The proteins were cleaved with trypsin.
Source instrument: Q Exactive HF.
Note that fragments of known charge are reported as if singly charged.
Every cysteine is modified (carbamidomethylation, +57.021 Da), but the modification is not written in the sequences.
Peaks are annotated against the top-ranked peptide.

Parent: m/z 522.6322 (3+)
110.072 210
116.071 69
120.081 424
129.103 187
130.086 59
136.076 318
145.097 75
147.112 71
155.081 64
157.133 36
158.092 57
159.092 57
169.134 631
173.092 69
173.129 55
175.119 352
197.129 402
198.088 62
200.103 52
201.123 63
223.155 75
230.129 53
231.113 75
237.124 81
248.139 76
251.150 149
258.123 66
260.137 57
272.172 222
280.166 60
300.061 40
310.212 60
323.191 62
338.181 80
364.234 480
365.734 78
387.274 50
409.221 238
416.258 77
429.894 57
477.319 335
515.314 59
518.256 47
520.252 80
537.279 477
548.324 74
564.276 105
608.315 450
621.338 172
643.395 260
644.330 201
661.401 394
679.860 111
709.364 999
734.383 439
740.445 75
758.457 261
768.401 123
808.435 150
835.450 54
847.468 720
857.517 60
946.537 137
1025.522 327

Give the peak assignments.
y1 at 175.119 | y2 at 338.181 | y3 at 409.221 | y4 at 537.279 | y5 at 608.315 | y6 at 709.364 | y7 at 808.435 | b3 at 364.234 | b4 at 477.319 | b6 at 661.401 | b7 at 758.457 | b8 at 857.517 | b10++ at 515.314 | y1-NH3 at 158.092 | y4-NH3 at 520.252 | b6-H2O at 643.395 | b7-H2O at 740.445 | internal-TA-CO at 145.097 | internal-TA-H2O at 155.081 | internal-PV-CO at 169.134 | internal-TA at 173.092 | internal-VT-CO at 173.129 | internal-PV at 197.129 | internal-AQ at 200.103 | internal-VT at 201.123 | internal-LH-CO at 223.155 | internal-LH at 251.150 | immonium H at 110.072 | immonium Y at 136.076

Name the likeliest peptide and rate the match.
{"ILHLPSPVTAQAYR": 0.99}

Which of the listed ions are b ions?
b3, b4, b6, b7, b8 and b10.

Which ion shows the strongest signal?
m/z 709.364 is identified as y6, representing the last 6 residues (TAQAYR), charge 1+.

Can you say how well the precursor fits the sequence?
The m/z calculates to 522.6315, so the error is +1.4 ppm.

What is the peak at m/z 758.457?
Peak m/z 758.457 -> b7: the first 7 residues (ILHLPSP), charge 1+.